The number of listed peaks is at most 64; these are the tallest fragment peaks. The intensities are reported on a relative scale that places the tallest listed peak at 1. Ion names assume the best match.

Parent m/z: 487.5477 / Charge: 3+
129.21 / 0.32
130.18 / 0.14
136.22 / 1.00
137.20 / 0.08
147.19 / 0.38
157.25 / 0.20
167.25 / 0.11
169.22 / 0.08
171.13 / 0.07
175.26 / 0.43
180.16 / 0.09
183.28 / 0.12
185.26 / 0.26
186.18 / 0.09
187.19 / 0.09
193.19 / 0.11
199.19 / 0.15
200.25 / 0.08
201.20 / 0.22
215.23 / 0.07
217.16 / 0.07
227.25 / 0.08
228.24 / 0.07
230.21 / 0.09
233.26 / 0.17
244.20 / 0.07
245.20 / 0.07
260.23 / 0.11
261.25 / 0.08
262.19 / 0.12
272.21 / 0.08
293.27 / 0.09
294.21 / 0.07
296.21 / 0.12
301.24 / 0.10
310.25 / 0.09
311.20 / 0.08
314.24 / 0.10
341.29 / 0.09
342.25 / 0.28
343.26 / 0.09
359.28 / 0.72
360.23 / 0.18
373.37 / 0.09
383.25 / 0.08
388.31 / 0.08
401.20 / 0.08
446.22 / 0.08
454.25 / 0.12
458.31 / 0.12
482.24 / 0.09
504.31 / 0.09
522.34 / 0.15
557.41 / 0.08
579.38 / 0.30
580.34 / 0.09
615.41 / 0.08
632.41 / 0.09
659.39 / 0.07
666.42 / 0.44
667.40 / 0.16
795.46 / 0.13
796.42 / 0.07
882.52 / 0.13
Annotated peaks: 175.26: y1+, 359.28: y3+, 180.16: y3++, 522.34: y4+, 482.24: b5+, 341.29: y3-H2O+, 342.25: y3-NH3+, 504.31: y4-H2O+, 301.24: b4-H2O+, 147.19: a2+, 157.25: y1-H2O+ or b2-H2O+, 262.19: b3+ or y2+, 579.38: y5+ or b6+, 666.42: y6+ or b7+, 795.46: y7+ or b8+, 882.52: y8+ or b9+, 136.22: Imm-Y, 360.23: y3+ M+1
Ranked matches:
* SSSGYPSESGYPSR (high, 99%)
Neutral mass: 1459.621 Da

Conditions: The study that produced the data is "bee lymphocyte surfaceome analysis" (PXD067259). Species sampled: Apis mellifera. The sample: material: hemocytes; extract: cell-surface tryptic shaving peptides. Protease for the digest: trypsin. Instrument = Orbitrap Exploris 240; fragmentation = HCD. Fragment tolerance: 0.5 m/z.